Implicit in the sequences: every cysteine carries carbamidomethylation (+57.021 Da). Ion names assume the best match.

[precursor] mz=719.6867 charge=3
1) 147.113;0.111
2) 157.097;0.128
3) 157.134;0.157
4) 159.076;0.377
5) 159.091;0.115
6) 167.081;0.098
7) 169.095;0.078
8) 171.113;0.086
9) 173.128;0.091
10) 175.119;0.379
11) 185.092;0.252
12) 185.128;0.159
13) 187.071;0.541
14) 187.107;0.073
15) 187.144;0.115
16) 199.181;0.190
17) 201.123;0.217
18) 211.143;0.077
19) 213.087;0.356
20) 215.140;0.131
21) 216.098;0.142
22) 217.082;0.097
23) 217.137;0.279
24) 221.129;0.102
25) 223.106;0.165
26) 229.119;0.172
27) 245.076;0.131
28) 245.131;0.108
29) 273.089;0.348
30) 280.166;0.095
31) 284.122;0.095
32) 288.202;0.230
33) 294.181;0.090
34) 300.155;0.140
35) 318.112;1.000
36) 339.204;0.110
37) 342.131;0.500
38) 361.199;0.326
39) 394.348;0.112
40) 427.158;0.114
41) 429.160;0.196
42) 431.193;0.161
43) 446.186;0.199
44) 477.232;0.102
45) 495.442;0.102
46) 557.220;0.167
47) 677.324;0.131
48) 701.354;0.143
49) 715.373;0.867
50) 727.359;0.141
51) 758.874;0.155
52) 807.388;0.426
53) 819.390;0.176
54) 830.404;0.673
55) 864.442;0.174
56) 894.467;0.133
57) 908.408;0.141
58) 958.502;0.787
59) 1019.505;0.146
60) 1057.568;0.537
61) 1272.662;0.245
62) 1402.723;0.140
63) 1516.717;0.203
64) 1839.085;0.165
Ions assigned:
y1: 175.119
y2: 288.202
y5: 715.373
y6: 830.404
y7: 958.502
y8: 1057.568
y10: 1272.662
y11(2+): 701.354
y12: 1516.717
y12(2+): 758.874
y13(2+): 807.388
b2: 187.071
b3: 318.112
b4: 431.193
a2: 159.076
internal PD-CO: 185.092
internal TI-CO: 187.144
internal IP: 211.143
internal PD: 213.087
internal TI: 215.140
internal SQ: 216.098
internal ES: 217.082
internal MI-CO: 217.137
internal DE: 245.076
internal MI: 245.131
internal PDE: 342.131
internal PDES: 429.160
internal PDESQ: 557.220
Interpretation: DAMIIPDESQVKDYYTIR (0.99)
Mods: none
Theoretical neutral mass: 2156.0460 Da
Precursor error: -3.6 ppm
Share of listed intensity explained: 64%
From protein: ATP-dependent RNA helicase mtr4 (MMYC01_201991, A0A175WGU6)
Species: Madurella mycetomatis
Observed mass: 2156.038 Da

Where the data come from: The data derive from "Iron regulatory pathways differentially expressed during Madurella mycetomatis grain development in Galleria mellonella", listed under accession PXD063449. Sample origin: Madurella mycetomatis. Sample conditions: strain: MM55; material: mycelia; treatment: iron limitation; time: 7 days; medium: iron-deplete yeast nitrogen base with glucose and glutamine, pH 6.5; extract: SDS lysate, FASP tryptic digest. Protease: trypsin. Precursors were fragmented using HCD; instrument: Q Exactive.